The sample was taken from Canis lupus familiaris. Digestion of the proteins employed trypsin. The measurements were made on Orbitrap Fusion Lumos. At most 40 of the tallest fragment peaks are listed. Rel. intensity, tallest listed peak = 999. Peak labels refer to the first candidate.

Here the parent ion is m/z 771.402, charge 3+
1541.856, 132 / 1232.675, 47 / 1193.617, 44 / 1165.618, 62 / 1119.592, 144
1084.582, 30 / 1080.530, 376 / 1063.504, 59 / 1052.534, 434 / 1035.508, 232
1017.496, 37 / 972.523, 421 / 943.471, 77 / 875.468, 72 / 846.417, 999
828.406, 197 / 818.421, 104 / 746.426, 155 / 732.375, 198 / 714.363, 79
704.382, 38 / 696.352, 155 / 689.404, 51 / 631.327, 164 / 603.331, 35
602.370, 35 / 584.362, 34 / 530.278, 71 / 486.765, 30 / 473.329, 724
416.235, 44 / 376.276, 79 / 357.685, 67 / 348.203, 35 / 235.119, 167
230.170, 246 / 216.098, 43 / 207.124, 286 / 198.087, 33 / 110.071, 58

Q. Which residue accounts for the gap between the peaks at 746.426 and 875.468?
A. The gap amounts to 129.042; the matching residue is glutamate (E) at residue mass 129.043.

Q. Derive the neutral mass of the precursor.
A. 2311.184 Da, which is the difference m/z − 1.00728 multiplied by 3.

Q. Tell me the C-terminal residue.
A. Lysine [K].

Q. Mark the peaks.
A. y1 +K(tmt) (376.276), y2 +P (473.329), y3 +E (602.370), y4 +S (689.404), y5 +G (746.426), y6 +E (875.468), y7 +P (972.523), y7^2 (486.765), y8 +F (1119.592), y9 +I (1232.675), b2 +(tmt)-GE (416.235), b4 +GG (530.278), b5 +T (631.327), b6 +T (732.375), b7 +N (846.417), b8 +P (943.471), b9 +H (1080.530), b10 +I (1193.617), y3-H2O (584.362), b6-H2O (714.363), b7-H2O (828.406), b9-NH3 (1063.504), a5 (603.331), a6 (704.382), a7 (818.421), a9 (1052.534), a10 (1165.618), internal TN-H2O (198.087), internal PH-CO (207.124), internal TN (216.098), internal PH (235.119), internal PHI (348.203), immonium H (110.071), whole tag (230.170)

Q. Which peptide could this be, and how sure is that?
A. (tmt)-GEGGTTNPHIFPEGSEPK(tmt) (almost certain)

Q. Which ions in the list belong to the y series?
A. y1, y2, y3, y4, y5, y6, y7, y8 and y9.

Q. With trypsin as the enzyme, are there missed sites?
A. No.

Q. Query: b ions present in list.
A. b2, b4, b5, b6, b7, b8, b9 and b10.